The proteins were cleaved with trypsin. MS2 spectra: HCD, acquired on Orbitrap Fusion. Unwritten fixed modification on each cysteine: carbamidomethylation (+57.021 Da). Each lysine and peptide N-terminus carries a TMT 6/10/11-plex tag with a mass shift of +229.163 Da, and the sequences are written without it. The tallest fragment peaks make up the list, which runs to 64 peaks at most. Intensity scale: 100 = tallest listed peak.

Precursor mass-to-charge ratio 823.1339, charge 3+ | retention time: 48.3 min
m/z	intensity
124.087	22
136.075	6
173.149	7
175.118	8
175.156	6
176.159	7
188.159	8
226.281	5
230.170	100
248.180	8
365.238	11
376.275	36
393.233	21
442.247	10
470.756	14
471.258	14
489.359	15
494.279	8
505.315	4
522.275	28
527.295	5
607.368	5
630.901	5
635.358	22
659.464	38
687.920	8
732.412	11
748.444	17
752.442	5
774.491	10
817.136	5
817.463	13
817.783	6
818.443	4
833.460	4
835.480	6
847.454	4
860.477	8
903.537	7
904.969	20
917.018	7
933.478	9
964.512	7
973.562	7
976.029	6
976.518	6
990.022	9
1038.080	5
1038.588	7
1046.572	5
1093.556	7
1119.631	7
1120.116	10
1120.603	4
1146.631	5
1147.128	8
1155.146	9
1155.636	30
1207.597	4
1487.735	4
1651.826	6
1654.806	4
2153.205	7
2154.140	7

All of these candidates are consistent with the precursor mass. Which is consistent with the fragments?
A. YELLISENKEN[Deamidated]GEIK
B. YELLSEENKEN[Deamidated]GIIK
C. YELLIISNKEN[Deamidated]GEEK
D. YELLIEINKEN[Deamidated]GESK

B, YELLSEENKEN[Deamidated]GIIK. How many b and y ions does each candidate match? 12 for A, 25 for B, 11 for C and 10 for D.

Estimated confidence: 0.99
Peak identities:
- 230.170: whole tag
- 659.464: y(4)
- 376.275: y(1)
- 522.275: b(2)
- 635.358: b(3)
- 393.233: b(1)
- 904.969: b(11)^2
- 748.444: b(4)
- 489.359: y(2)
- 817.463: precursor-NH3^3
- 365.238: a(1)
- 774.491: y(5)
- 933.478: b(12)^2
- 990.022: b(13)^2
- 860.477: y(11)^2
- 494.279: a(2)
- 687.920: y(8)^2
- 917.018: y(12)^2
- 1038.588: y(14)^2 13C
- 903.537: y(6)
- 973.562: y(13)^2
- 964.512: b(6)
- 1093.556: b(7)
- 835.480: b(5)
- 136.075: immonium Y
- 1038.080: y(14)^2
- 817.136: precursor-H2O^3
- 1046.572: b(14)^2
- 607.368: a(3)
- 630.901: y(7)^2
- 752.442: y(9)^2
- 847.454: b(10)^2
- 1207.597: b(8)